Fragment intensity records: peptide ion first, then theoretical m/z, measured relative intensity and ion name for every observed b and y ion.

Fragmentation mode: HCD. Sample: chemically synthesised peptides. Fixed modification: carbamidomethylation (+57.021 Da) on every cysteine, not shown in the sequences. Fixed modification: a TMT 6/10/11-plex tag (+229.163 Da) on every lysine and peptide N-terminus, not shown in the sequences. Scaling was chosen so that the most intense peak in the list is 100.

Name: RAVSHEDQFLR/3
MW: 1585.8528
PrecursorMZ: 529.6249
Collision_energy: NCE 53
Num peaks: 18
175.12 100 y1
193.64 31 b1^2+
229.16 5 b2^2+
278.69 4 b3^2+
288.20 12 y2
322.21 5 b4^2+
386.27 14 b1
390.74 17 b5^2+
435.27 6 y3
455.26 14 b6^2+
457.31 5 b2
512.77 44 b7^2+
556.38 3 b3
563.33 26 y4
576.80 3 b8^2+
643.41 9 b4
678.36 10 y5
807.40 8 y6

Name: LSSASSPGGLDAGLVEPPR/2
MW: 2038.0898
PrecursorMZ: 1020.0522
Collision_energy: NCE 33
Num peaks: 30
175.12 11 y1
272.17 3 y2
343.25 33 b1
369.22 100 y3
430.29 16 b2
498.27 6 y4
517.32 14 b3
588.36 16 b4
597.34 3 y5
639.35 1 y13^2+
675.39 17 b5
762.42 23 b6
767.44 3 y7
838.48 35 y8
916.49 2 b8
953.51 2 y9
973.52 2 b9
1086.60 2 b10
1123.61 1 y11
1180.63 2 y12
1201.63 12 b11
1272.66 1 b12
1277.68 11 y13
1329.68 1 b13
1364.72 3 y14
1442.77 1 b14
1451.75 3 y15
1541.84 1 b15
1670.88 2 b16
1696.85 1 y18

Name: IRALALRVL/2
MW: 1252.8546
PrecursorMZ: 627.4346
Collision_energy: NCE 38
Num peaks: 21
132.10 3 y1
231.17 9 y2
342.24 1 b4^2+
343.25 9 b1
377.76 5 b5^2+
378.26 1 y7^2+
387.27 4 y3
434.30 7 b6^2+
456.31 5 y8^2+
499.36 9 b2
500.36 4 y4
512.35 85 b7^2+
561.89 16 b8^2+
570.39 10 b3
571.39 100 y5
683.48 2 b4
684.48 5 y6
754.51 4 b5
755.51 14 y7
867.60 6 b6
911.61 1 y8

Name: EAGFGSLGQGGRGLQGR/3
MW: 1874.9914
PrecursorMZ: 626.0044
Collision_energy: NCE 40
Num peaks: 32
175.12 52 y1
232.14 20 y2
359.21 52 b1
360.20 18 y3
400.73 9 y8^2+
430.25 21 b2
464.76 4 y9^2+
473.28 7 y4
487.27 64 b3
493.27 11 y10^2+
530.30 53 y5
549.81 8 y11^2+
593.33 7 y12^2+
621.84 14 y13^2+
634.34 39 b4
673.85 4 b12^2+
691.36 79 b5
695.37 11 y14^2+
702.37 5 b13^2+
723.88 26 y15^2+
758.91 5 b14^2+
759.40 87 y16^2+
778.39 100 b6
800.45 6 y8
822.94 9 b15^2+
851.45 40 b16^2+
891.48 16 b7
948.50 16 b8
985.53 5 y10
1076.56 6 b9
1190.60 4 b11
1242.67 4 y13

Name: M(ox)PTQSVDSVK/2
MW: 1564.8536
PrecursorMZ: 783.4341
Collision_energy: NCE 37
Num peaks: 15
376.28 69 y1
377.21 52 b1
475.34 18 y2
562.38 100 y3
575.31 2 b3
595.33 8 y9^2+
677.40 40 y4
776.47 18 y5
790.40 2 b5
863.50 33 y6
991.56 18 y7
1004.49 7 b7
1091.52 3 b8
1092.61 8 y8
1189.66 80 y9

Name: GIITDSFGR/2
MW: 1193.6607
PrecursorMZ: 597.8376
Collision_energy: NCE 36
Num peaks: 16
175.12 23 y1
232.14 4 y2
287.19 17 b1
379.21 5 y3
400.28 28 b2
466.24 100 y4
513.36 22 b3
581.27 5 y5
614.41 10 b4
682.32 9 y6
729.43 76 b5
795.40 16 y7
816.47 30 b6
908.48 6 y8
963.53 7 b7
1020.56 12 b8

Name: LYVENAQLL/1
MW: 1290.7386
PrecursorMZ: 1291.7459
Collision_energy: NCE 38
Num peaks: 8
132.10 1 y1
343.25 92 b1
506.32 100 b2
605.39 37 b3
734.43 35 b4
848.47 32 b5
919.51 14 b6
1047.57 7 b7

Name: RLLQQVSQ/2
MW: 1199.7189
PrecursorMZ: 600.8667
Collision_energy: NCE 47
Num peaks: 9
147.08 100 y1
234.11 70 y2
370.75 53 b4^2+
386.27 69 b1
434.78 89 b5^2+
499.36 37 b2
612.44 56 b3
740.50 79 b4
868.56 31 b5

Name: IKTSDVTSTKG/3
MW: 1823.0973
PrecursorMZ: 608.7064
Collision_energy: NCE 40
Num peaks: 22
343.25 11 b1
350.76 6 b2^2+
401.28 4 b3^2+
433.30 10 y2
444.80 6 b4^2+
502.31 100 b5^2+
534.34 11 y3
551.85 10 b6^2+
602.37 10 b7^2+
621.38 20 y4
645.89 5 b8^2+
696.41 2 b9^2+
700.51 2 b2
722.42 21 y5
741.43 10 y10^2+
821.49 22 y6
936.52 4 y7
1003.62 8 b5
1023.55 3 y8
1102.69 2 b6
1124.60 3 y9
1203.73 1 b7

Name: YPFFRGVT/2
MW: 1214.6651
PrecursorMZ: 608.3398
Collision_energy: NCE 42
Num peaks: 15
120.07 8 y1
219.13 2 y2
393.23 100 b1
412.23 1 y7^2+
432.26 7 y4
470.77 24 b5^2+
490.29 13 b2
499.28 11 b6^2+
548.81 3 b7^2+
579.32 10 y5
637.35 74 b3
726.39 9 y6
784.42 21 b4
823.45 69 y7
997.55 10 b6

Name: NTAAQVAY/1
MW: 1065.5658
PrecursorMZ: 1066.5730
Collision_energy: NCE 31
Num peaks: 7
344.21 13 b1
445.26 20 b2
516.30 36 b3
587.34 46 b4
715.39 100 b5
814.46 47 b6
885.50 24 b7

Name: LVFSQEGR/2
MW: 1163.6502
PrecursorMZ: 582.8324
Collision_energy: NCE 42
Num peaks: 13
175.12 56 y1
232.14 99 y2
343.25 100 b1
361.18 10 y3
442.32 95 b2
489.24 8 y4
576.27 18 y5
589.39 60 b3
676.42 32 b4
723.34 29 y6
804.48 15 b5
822.41 38 y7
933.52 7 b6

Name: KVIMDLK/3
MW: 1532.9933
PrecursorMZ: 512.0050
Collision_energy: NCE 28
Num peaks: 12
294.22 13 b1^2+
343.75 28 b2^2+
376.28 11 y1
400.29 56 b3^2+
465.81 19 b4^2+
489.36 40 y2
523.33 100 b5^2+
579.87 11 b6^2+
604.39 14 y3
735.43 24 y4
848.51 13 y5
947.58 3 y6